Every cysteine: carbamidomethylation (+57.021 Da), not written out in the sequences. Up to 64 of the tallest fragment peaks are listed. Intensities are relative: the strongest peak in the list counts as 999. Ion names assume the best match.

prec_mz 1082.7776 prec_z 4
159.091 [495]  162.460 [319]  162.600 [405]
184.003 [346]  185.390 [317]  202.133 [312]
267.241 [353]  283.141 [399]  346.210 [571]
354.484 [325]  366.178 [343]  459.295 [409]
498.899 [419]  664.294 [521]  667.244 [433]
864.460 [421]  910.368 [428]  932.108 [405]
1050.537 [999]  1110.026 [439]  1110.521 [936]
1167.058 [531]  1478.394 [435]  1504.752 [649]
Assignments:
346.21	y3+
459.30	y4+
864.46	y7+
1050.54	y8+
1504.75	y13+
667.24	b6+
910.37	b8+
1110.03	b19++
283.14	internal PAN
159.09	W immonium
1110.52	b19++ M+1
Likeliest peptide: DANHNDKDKHELGWPFISNIYITDPANTAWQNYLAQK (confidence 60%)
Neutral mass: 4327.081 Da

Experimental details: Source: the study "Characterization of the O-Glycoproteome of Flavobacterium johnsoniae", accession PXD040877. Species of origin: Flavobacterium johnsoniae UW101. Recorded for this sample: strain: UW101; extract: SDS-PAGE gel bands, trypsin digest. The protease here was trypsin. Acquired on Orbitrap Fusion Lumos.